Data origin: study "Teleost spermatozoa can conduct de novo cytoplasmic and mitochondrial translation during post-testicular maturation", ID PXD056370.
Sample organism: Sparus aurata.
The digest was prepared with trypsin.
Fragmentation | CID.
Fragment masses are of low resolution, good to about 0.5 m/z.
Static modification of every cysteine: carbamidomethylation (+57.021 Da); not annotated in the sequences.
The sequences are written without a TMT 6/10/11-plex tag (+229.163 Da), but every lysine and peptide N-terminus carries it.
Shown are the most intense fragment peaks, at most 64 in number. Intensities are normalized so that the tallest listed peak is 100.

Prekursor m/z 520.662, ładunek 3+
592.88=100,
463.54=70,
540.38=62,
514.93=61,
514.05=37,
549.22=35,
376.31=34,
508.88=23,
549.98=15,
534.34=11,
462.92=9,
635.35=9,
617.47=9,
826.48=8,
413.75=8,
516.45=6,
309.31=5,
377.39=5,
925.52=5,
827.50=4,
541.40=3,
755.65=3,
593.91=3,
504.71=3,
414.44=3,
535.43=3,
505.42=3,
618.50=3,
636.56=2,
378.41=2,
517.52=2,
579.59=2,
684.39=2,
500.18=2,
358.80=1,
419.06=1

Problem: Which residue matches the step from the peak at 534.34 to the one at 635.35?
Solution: The gap comes to 101.01. The residue that fits is threonine (T), residue mass 101.05.

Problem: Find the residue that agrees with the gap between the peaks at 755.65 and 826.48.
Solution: The gap is 70.83, which matches alanine (A), residue mass 71.04.

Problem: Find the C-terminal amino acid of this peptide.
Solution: Lysine [K].

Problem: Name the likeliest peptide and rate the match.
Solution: ELIVAAVTASK
Conf.: 99%

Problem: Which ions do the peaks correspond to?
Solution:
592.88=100 [b10(2+)],
463.54=70 [b7(2+)],
540.38=62 [b9-18(2+)],
514.93=61 [precursor-18(3+)],
514.05=37 [b8(2+)],
549.22=35 [b9(2+)],
376.31=34 [y1],
508.88=23 [?],
549.98=15 [?],
534.34=11 [y3],
462.92=9 [?],
635.35=9 [y4],
617.47=9 [y4-18],
826.48=8 [b6],
413.75=8 [b6(2+)],
516.45=6 [y3-18],
309.31=5 [?],
377.39=5 [y1 iso1],
925.52=5 [b7],
827.50=4 [b6 iso1],
541.40=3 [?],
755.65=3 [b5],
593.91=3 [?],
504.71=3 [?],
414.44=3 [?],
535.43=3 [y3 iso1],
505.42=3 [?],
618.50=3 [y4-18 iso1],
636.56=2 [?],
378.41=2 [?],
517.52=2 [y3-18 iso1],
579.59=2 [?],
684.39=2 [b4],
500.18=2 [?],
358.80=1 [?],
419.06=1 [?]

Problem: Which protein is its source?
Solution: Histone H1 (A0A671VCQ7), residues 34 to 44.

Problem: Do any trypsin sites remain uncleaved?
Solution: No, none.

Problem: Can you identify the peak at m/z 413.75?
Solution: The ion observed at m/z 413.75 is b6(2+). It represents the first 6 residues (ELIVAA), charge 2+.

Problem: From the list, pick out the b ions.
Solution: b4, b5, b6, b7, b8, b9 and b10.